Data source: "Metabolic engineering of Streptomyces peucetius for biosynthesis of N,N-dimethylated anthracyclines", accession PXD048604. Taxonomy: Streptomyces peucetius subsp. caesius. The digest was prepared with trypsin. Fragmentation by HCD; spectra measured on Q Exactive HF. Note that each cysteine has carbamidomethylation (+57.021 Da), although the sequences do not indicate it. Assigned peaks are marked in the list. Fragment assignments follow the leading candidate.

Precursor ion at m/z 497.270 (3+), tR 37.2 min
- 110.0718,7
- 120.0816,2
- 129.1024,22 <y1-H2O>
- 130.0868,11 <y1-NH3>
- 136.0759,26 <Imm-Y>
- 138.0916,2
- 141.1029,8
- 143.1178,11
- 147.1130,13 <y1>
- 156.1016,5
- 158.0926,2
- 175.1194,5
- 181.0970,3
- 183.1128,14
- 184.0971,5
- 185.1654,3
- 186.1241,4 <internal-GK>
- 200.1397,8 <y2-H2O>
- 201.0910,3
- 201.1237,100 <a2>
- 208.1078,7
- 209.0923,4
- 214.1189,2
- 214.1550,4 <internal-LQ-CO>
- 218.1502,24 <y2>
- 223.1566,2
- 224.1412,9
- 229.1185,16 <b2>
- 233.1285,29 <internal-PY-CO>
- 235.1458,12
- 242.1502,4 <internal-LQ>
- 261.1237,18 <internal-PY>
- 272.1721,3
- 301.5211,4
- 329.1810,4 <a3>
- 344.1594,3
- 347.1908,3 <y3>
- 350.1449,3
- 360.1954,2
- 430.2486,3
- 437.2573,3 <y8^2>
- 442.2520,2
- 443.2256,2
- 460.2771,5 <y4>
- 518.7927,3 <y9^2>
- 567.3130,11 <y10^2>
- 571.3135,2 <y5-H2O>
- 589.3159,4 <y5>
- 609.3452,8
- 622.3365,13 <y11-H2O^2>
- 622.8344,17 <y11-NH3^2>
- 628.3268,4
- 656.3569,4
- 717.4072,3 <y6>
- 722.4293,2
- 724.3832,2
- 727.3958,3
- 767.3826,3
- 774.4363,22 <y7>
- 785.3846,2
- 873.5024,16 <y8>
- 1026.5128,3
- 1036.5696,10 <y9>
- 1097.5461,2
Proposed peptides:
1. DLQPYVGKELEAK: 99%
Modifications: none | Calculated monoisotopic mass: 1488.7824 Da | Intensity explained: 70% | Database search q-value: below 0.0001 | Organism: Streptomyces peucetius | Order taken from the database: D1-L2